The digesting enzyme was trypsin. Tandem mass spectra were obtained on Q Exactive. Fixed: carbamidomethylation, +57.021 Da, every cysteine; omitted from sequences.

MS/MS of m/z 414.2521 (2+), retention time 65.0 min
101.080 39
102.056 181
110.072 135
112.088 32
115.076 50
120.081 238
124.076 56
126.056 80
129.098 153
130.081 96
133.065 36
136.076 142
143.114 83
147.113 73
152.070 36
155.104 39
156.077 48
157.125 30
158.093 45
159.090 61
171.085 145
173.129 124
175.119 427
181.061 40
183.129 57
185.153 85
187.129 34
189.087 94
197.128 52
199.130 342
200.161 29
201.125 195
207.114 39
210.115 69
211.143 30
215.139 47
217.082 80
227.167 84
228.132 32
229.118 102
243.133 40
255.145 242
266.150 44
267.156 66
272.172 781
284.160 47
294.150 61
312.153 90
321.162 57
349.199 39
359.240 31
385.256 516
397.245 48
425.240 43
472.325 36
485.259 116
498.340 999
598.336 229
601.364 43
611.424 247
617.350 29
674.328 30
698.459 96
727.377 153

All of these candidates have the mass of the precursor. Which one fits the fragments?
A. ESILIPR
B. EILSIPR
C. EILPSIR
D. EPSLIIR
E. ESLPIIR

(A)

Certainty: 0.99
Fragment annotation:
498.340	y4
272.172	y2
385.256	y3
175.119	y1
611.424	y5
255.145	y2-17
201.125	SI internal
102.056	a1
173.129	SI-28 internal
698.459	y6
189.087	a2
312.153	b3-18
217.082	b2
158.093	y1-17
425.240	b4-18
112.088	imm R-17
211.143	IP internal